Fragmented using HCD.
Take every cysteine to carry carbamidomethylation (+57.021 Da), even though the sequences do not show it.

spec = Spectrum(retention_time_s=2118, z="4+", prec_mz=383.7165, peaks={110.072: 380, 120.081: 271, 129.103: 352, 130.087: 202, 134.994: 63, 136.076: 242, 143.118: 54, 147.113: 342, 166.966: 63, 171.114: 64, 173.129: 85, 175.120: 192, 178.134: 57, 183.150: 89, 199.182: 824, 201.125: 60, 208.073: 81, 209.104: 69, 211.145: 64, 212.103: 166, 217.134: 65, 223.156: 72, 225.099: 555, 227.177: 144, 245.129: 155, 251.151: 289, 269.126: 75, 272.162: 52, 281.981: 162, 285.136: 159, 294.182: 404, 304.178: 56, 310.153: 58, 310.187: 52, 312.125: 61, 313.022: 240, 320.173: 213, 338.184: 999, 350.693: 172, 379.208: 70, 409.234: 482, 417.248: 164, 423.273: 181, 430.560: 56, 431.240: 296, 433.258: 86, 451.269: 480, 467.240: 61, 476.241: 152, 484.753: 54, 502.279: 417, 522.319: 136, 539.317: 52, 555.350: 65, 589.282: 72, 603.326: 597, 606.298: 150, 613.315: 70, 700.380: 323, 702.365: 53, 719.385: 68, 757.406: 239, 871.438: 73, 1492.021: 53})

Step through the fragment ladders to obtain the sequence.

Precursor neutral mass is 1530.837 Da (m/z 383.7165, charge state 4+).

Start at 19.018 (water plus a proton) and follow the y series from the C-terminus:
y1 147.113: +128.095 = K
y2 294.182: +147.069 = F
y3 431.240: +137.058 = H
y4 502.279: +71.039 = A
y5 603.326: +101.047 = T
y6 700.380: +97.054 = P
y7 757.406: +57.026 = G
y8 871.438: +114.032 = N
Taking the last y ion from MH+ leaves 660.41 = a stretch that the mass alone does not identify

With a proton (1.007) as the starting point, the b ladder from the N-terminus reads:
b2 227.177: +226.170 = perhaps L/I + L/I
b4 451.269: +224.092 = maybe H + S; order not shown

Between the cleavages of b 451.269 and y 871.438, by the precursor mass: 210.14 = maybe L/I + P; order not shown

So far the sequence reads [226.170 Da][224.092 Da][210.14 Da]NGPTAHFK, with masses in place of the unread parts.

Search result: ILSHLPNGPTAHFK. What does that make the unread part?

226.170: IL, 226.168 by calculation
224.092: SH, 224.091 by calculation
210.14: LP, 210.137 by calculation
The peptide's calculated mass is 1530.831 Da.

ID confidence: 99%
Identified fragments: 338.184 internal LSH | 199.182 a2 | 603.326 y5 | 225.099 internal SH | 451.269 b4 | 502.279 y4 | 294.182 y2 | 110.072 imm. H | 129.103 y1-H2O | 147.113 y1 | 700.380 y6 | 431.240 y3 | 251.151 internal HL | 120.081 imm. F | 757.406 y7 | 320.173 internal LSH-H2O | 130.087 y1-NH3 | 423.273 a4 | 350.693 y6(2+) | 212.103 internal PN | 285.136 internal HF | 476.241 y9-NH3(2+) | 227.177 b2 | 183.150 internal LP-CO | 433.258 b4-H2O | 173.129 internal LS-CO | 269.126 internal PNG | 871.438 y8 | 223.156 internal HL-CO | 379.208 y7(2+) | 209.104 internal AH | 217.134 b4-H2O(2+) | 211.145 internal LP | 201.125 internal LS | 310.153 internal TAH | 484.753 y9(2+)